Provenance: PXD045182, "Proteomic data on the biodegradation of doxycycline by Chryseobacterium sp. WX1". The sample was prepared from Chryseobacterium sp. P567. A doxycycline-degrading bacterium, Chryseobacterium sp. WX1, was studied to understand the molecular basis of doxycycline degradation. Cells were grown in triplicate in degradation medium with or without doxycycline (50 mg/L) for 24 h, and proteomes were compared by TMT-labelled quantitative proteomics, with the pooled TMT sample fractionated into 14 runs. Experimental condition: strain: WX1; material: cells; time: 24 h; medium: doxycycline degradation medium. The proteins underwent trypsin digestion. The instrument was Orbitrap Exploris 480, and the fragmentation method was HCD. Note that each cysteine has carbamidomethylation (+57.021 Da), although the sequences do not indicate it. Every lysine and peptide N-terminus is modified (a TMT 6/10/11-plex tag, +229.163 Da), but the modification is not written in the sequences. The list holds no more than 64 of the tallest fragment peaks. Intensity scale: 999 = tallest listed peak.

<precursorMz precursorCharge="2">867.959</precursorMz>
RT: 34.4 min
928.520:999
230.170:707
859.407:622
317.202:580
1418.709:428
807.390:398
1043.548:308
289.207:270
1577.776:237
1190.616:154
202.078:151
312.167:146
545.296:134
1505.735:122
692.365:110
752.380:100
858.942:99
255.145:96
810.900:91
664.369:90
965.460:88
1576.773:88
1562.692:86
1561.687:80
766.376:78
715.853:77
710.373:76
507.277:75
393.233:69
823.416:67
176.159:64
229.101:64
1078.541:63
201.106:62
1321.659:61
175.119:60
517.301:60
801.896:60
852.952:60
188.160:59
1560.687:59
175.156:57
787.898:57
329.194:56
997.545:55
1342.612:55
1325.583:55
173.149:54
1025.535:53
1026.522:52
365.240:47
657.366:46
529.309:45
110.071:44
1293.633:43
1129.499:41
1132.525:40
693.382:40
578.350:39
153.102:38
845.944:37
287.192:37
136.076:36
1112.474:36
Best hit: SPMFN(+0.98)GTIQSLGPR 99%
Elemental formula: C73[13C]4H124N19[15N]O23S | Monoisotopic mass: 1733.8973 Da | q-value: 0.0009 | Order not fixed by the main ion series: G6-T7, G12-P13
Identified fragments: 175.119 y1, 329.194 y3, 529.309 y5, 657.366 y6, 928.520 y9, 1043.548 y10, 1190.616 y11, 1321.659 y12, 1418.709 y13, 317.202 b1, 545.296 b3, 692.365 b4, 807.390 b5, 965.460 b7, 1078.541 b8, 1293.633 b10, 255.145 y2-NH3, 312.167 y3-NH3, 1025.535 y10-H2O, 1026.522 y10-NH3, 289.207 a1, 517.301 a3, 664.369 a4, 201.106 int(PM-CO), 229.101 int(PM), 230.170 intact tag